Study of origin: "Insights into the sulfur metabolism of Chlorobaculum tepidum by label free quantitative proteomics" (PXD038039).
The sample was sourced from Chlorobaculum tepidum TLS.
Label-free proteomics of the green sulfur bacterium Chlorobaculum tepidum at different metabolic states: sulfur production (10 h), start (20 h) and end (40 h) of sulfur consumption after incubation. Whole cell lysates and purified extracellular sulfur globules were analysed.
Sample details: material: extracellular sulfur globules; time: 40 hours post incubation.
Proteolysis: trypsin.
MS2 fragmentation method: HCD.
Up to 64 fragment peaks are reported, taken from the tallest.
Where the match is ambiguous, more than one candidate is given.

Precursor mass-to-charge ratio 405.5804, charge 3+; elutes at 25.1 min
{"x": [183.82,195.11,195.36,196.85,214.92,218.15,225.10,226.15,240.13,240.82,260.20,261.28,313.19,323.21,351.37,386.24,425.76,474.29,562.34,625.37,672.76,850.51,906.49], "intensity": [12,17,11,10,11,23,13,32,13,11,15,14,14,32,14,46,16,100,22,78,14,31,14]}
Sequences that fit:
1. AVPPPKPAAPAAK (confidence 90%)
Modifications: none; Elemental formula: C57H95N15O14; Theoretical neutral mass: 1213.7183 Da; Precursor mass error: +0.9 ppm; Cleavages seen: 5 of 12; Species: Chlorobaculum tepidum; Observed mass: 1213.719 Da
What each peak is: 195.11 int PP; 218.15 y2; 226.15 int PK; 240.13 int PAA; 313.19 y7 2+; 323.21 int PPK; 386.24 y4; 425.76 y9 2+; 474.29 y10 2+; 562.34 int PPKPAA; 625.37 y7; 850.51 y9